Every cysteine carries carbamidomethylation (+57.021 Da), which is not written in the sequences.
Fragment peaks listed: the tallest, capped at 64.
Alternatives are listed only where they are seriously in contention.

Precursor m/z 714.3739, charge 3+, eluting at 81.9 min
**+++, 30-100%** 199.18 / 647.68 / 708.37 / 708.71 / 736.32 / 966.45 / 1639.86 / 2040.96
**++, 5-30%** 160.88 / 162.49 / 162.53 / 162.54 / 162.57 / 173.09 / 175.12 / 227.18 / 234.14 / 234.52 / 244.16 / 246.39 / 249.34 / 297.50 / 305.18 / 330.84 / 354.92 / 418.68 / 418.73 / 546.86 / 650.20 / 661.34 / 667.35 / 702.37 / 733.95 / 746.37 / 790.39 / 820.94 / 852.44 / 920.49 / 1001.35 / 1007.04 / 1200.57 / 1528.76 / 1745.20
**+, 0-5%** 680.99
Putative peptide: EATSLHDIKDKLENELASK, fairly confident
Monoisotopic mass: 2140.1012 Da | Intensity explained: 33% | Bonds covered: 6 of 18 | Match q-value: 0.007 | Residues the ladder does not order: E1-A2, S4-L5, H6-L12, E13-L16, S18-K19
Peak annotations: precursor-18^3+ = 708.37, y14 = 1639.86, y17^3+ = 647.68, b7-18 = 736.32, y7 = 790.39, y16^2+ = 920.49, a2 = 173.09, b12-18^2+ = 667.35, y2 = 234.14, y3 = 305.18

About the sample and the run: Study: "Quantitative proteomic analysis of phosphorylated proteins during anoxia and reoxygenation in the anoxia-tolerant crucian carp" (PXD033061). Sample: Carassius carassius. Recorded for this sample: material: brain; extract: phosphopeptides (TiO2 enrichment). Cleaved with trypsin. The mass spectrometer was Q Exactive.